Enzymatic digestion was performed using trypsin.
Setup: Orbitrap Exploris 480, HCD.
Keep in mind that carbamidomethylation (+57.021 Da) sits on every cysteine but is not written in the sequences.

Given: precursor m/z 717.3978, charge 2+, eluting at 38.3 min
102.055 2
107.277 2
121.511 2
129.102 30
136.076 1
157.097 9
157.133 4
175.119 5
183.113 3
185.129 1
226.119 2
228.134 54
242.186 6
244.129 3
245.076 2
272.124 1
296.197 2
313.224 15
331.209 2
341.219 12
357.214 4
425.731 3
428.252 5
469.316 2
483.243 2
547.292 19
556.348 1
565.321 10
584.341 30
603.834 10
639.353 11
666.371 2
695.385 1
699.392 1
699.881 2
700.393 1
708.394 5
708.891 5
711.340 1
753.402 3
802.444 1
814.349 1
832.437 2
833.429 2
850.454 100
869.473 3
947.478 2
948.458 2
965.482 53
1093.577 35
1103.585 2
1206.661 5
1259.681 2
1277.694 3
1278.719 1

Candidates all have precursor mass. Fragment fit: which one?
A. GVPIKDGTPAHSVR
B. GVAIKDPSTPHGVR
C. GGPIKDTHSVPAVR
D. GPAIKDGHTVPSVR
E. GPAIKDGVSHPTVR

Best fit: B
Matches (b and y ions) = 6 for A, 23 for B, 2 for C, 4 for D and 4 for E.

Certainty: near certain, 99%
Ions assigned: y1 (175.119), y3 (331.209), y5 (565.321), y6 (666.371), y7 (753.402), y8 (850.454), y8 2+ (425.731), y9 (965.482), y9 2+ (483.243), y10 (1093.577), y10 2+ (547.292), y11 (1206.661), y11 2+ (603.834), y12 (1277.694), y12 2+ (639.353), b2 (157.097), b3 (228.134), b4 (341.219), b5 (469.316), b6 (584.341), b9 (869.473), b11 (1103.585), b13 (1259.681), y8-H2O (832.437), y8-NH3 (833.429), y9-H2O (947.478), y9-NH3 (948.458), a2 (129.102), a4 (313.224), a6 (556.348), precursor-H2O 2+ (708.394), precursor-NH3 2+ (708.891), int AI-CO (157.133), int AI (185.129), int IK (242.186), int KD (244.129), int IKD (357.214), int AIKD (428.252)